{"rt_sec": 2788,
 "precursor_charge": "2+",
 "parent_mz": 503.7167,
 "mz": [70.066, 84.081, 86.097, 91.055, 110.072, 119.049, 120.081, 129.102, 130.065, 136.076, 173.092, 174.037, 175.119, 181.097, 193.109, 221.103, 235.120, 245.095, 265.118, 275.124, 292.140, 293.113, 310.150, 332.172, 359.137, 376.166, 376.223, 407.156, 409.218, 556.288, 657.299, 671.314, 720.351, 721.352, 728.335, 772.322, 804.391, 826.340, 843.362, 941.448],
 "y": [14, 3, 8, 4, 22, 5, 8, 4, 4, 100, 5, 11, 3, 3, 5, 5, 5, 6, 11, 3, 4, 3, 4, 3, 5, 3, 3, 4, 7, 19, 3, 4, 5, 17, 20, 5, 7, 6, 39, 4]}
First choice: YDGDFYRA (0.99)
Modified residues: none
Calculated monoisotopic mass: 1005.4192 Da
Error: -0.4 ppm
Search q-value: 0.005
Protein match: Collagen alpha-2(I) chain (COL1A2, P08123)
Protein's organism: Homo sapiens
Precursor neutral mass: 1005.419 Da
Assigned peaks: y3 at 409.218; y4 at 556.288; y5 at 671.314; y6 at 728.335; y7 at 843.362; y7-NH3 at 826.340; imm. F at 120.081; imm. Y at 136.076

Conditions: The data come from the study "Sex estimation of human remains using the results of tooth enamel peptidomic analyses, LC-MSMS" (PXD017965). Organism: Homo sapiens. Recorded for this sample: material: tooth enamel (archaeological remains). Digestion enzyme: none used. Mass spectrometer used: Q Exactive.